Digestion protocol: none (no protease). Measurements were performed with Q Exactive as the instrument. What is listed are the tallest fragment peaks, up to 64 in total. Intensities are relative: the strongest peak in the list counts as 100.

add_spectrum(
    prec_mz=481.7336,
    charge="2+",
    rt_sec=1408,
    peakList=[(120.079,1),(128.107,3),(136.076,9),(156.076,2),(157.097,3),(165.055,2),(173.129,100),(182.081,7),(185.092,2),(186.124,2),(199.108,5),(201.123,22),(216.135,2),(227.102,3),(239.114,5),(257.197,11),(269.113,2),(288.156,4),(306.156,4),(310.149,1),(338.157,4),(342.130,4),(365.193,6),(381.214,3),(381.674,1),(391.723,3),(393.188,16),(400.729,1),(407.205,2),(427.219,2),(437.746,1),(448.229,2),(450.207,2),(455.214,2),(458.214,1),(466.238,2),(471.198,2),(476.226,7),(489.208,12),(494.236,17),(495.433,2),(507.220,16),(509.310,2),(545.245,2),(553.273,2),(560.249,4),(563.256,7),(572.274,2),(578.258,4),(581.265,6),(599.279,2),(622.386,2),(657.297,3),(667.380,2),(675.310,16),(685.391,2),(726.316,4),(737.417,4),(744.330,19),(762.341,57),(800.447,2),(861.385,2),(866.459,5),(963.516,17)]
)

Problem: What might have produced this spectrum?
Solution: TVSPAHTSY (prob. 99%)

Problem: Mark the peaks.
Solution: y1 (182.081), y2 (269.113), y4 (507.220), y5 (578.258), y6 (675.310), y6²⁺ (338.157), y7 (762.341), y7²⁺ (381.674), b2 (201.123), b3 (288.156), y4-H2O (489.208), y5-H2O (560.249), y6-H2O (657.297), y7-H2O (744.330), a2 (173.129), internal SP-CO (157.097), internal SP (185.092), internal HT (239.114), internal PAH (306.156), internal AHT (310.149), internal SPAH (393.188), internal PAHT (407.205), internal PAHTS (494.236), immonium Y (136.076)

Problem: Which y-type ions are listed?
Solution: y1, y2, y4, y5, y6 and y7.

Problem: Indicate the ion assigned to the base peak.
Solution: m/z 173.129: a2, the first 2 residues (TV), charge 1+, minus CO.